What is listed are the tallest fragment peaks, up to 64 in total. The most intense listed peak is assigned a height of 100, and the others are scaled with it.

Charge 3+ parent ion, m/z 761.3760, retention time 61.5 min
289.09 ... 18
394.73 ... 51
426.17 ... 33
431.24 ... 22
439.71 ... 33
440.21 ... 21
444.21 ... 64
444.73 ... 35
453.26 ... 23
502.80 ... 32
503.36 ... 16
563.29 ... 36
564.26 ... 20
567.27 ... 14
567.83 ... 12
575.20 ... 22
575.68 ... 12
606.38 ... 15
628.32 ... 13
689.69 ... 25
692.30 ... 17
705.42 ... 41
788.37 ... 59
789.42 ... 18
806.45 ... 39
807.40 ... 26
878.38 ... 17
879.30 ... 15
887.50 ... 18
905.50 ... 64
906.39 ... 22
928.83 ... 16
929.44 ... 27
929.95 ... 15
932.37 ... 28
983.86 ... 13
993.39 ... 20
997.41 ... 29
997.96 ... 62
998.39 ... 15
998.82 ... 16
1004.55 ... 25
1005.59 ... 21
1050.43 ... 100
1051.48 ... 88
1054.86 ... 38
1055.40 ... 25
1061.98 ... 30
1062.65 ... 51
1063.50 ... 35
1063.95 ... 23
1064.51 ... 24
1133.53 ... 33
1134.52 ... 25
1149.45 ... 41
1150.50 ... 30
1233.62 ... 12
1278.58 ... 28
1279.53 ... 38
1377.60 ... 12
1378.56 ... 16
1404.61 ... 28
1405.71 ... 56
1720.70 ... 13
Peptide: (+304.21)-DEGVTVVEVGDWEHHNR
Certainty: 0.99
Chemical formula: C92[13C]7H149N27[15N]2O33 | Mass error: +0.6 ppm | Bond coverage: 15 of 16 | From protein: N-acetylmuramoyl-L-alanine amidase domain-containing protein (KY5_5376c, A0A291QFY1) | Organism: Streptomyces formicae | Stretches of unproven order: E2-G3
Explained peaks:
y2 289.09
y3 426.17
y6 2+ 439.71
b6 2+ 453.26
b7 2+ 502.80
y4 563.29
b8 2+ 567.27
y9 2+ 575.20
b3 606.38
y11 2+ 689.69
y5 692.30
b4 705.42
b5-H2O 788.37
b5 806.45
b5 isotope 807.40
y6 878.38
b6-H2O 887.50
b6 905.50
b6 isotope 906.39
b14 2+ 929.44
y16 2+ 932.37
y7 993.39
b15 2+ 997.96
b7 1004.55
y8 1050.43
b16 2+ 1054.86
b8 1133.53
b8 isotope 1134.52
y9 1149.45
y9 isotope 1150.50
y10 1278.58
y11 1377.60
b11 1404.61

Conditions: The specimen is from Streptomyces formicae. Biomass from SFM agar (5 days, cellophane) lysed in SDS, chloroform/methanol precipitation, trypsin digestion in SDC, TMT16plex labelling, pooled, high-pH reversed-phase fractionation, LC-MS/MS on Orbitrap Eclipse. Experimental condition: material: whole-cell biomass; medium: SFM agar; time: 5 days growth. Digestion protease: trypsin. The spectra come from Orbitrap Eclipse, and fragmentation was by CID. The fragment scans are low resolution (about ±0.5 m/z).